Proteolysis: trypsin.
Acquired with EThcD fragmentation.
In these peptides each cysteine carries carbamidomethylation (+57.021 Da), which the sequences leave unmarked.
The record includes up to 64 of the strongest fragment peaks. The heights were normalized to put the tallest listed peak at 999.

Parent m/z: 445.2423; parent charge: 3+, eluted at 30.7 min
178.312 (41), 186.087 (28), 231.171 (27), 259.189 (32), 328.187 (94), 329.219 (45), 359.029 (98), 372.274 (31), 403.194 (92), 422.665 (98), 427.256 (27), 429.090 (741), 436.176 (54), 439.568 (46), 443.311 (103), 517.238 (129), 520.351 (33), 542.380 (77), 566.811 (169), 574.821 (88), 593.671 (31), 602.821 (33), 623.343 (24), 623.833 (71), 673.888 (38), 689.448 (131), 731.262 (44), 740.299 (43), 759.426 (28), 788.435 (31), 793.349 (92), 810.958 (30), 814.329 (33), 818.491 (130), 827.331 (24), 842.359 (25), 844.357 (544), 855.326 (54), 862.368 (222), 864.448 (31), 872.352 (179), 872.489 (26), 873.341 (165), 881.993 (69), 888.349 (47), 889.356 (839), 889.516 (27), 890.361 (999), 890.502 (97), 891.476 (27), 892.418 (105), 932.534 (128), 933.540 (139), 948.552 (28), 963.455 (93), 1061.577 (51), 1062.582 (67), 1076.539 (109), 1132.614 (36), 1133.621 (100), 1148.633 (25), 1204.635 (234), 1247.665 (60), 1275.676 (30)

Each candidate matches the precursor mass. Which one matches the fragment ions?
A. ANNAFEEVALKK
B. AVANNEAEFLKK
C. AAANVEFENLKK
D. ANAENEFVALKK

D - ANAENEFVALKK.

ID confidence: very high, 99%
Explained peaks:
948.552	y8
1148.633	y10
574.821	y10²⁺
259.189	z2
372.274	z3
443.311	z4
542.380	z5
689.448	z6
818.491	z7
932.534	z8
1061.577	z9
1132.614	z10
566.811	z10²⁺
623.833	z11²⁺
186.087	b2
403.194	c4
517.238	c5
793.349	c7
892.418	c8
963.455	c9
1076.539	c10
1204.635	c11
602.821	c11²⁺
933.540	z8+H
1062.582	z9+H
1133.621	z10+H
1247.665	z11+H
439.568	precursor-NH3³⁺